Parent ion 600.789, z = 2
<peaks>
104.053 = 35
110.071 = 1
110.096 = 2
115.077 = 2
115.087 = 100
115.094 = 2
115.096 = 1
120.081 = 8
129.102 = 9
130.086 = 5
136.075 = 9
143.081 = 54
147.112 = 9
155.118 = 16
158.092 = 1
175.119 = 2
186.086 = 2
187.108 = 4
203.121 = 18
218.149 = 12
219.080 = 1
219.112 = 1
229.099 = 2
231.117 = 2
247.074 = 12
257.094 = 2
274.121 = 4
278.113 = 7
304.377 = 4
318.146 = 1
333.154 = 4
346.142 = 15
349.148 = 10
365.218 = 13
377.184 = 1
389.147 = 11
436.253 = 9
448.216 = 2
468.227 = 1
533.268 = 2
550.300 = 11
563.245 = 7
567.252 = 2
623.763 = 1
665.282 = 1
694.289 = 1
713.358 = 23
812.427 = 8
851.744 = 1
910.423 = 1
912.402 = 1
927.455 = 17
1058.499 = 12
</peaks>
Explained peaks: y1 147.112; y2 218.149; y3 365.218; y4 436.253; y5 550.300; y6 713.358; y7 812.427; y8 927.455; y9 1058.499; b1 143.081; b2 274.121; b3 389.147; y1-H2O 129.102; y1-NH3 130.086; y5-NH3 533.268; y8-NH3 910.423; a1 115.087; internal NA-CO 158.092; internal NA 186.086; internal MD-CO 219.080; internal AF 219.112; internal MD 247.074; internal YN 278.113; internal NAF 333.154; internal MDV 346.142; internal YNA 349.148; internal VYN 377.184; internal VYNA 448.216; immonium M 104.053; immonium F 120.081; immonium Y 136.075
Putative peptide: [+43.0058]-VMDVYNAFAK (85%)
Modified residues: carbamylation on the N-terminus | Elemental formula: C54H81N13O16S | Calculated mass: 1199.5645 Da | Backbone bonds with an ion: 9 of 9 | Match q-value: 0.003 | Source protein: Peridinin-chlorophyll a-binding protein (PCP, A0A2U8YM09) | Location: 319-328 | Observed mass: 1199.563 Da | Stretches of unproven order: none

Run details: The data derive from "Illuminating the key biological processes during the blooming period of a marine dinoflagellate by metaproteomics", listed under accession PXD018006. Organism(s): Prorocentrum donghaiense. Recorded for this sample: material: cells (field phytoplankton); setting: coastal sea, dinoflagellate bloom area; extract: tryptic peptides, high-pH reversed-phase fraction. Protease used: trypsin. Fragment spectra were generated by HCD and measured on Q Exactive HF.